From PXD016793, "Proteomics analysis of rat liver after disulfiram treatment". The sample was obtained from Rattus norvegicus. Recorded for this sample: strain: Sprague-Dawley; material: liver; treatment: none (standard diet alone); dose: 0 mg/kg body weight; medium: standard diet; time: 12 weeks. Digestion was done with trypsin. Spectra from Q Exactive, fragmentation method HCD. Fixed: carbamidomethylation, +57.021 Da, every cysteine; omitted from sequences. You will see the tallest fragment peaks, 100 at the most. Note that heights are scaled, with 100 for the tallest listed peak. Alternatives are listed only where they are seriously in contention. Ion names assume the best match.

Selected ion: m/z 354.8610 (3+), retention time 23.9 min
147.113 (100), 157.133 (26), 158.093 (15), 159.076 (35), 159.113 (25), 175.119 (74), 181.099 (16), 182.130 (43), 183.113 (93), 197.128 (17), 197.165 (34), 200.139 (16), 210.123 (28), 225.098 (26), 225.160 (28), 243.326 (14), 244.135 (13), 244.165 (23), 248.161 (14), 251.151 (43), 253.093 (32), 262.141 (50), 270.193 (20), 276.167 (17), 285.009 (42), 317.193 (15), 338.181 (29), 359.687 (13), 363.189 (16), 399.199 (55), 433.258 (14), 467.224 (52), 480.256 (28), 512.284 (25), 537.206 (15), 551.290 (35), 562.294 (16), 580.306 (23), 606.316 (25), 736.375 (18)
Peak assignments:
y1: 147.11
a2: 200.14
b2-H2O: 210.12
y2: 262.14
int SHL: 338.18
y6-H2O^2: 359.69
y3: 399.20
y4: 512.28
b5: 551.29
y6: 736.38
Match: QVVSHLHDK
Est. probability: 0.99
Monoisotopic mass: 1061.5618 Da | Mass error: -0.6 ppm | Explained intensity: 30% | Bond coverage: 5 of 8 | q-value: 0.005 | Neutral mass: 1061.561 Da